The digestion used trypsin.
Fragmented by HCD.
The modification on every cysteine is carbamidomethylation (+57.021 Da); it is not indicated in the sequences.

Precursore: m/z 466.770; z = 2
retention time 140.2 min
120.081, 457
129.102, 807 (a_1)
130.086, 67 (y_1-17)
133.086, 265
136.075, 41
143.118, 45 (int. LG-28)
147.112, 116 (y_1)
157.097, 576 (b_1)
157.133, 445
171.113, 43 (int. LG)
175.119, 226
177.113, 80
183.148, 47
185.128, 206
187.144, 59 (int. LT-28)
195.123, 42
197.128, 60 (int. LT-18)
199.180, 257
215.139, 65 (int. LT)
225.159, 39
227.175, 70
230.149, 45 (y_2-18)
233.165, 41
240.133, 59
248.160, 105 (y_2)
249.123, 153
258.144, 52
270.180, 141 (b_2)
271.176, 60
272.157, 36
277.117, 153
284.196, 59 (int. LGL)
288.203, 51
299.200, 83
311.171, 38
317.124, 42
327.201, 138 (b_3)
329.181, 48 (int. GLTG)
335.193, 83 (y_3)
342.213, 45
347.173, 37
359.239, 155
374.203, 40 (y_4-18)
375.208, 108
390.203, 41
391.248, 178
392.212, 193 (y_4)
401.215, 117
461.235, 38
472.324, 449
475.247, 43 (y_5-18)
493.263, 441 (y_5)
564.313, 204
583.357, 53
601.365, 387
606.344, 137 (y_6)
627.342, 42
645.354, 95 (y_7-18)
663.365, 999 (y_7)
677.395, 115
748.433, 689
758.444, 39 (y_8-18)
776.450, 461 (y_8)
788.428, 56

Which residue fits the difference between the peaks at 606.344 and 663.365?
The gap equals 57.021 and corresponds to glycine (G), which has a residue mass of 57.021.

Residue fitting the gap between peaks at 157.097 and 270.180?
The peaks are 113.083 apart, matching leucine or isoleucine (L/I) with residue mass 113.084.

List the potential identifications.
{"(carb)-LLGLTGSTK": "99%"}

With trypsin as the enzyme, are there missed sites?
No missed sites.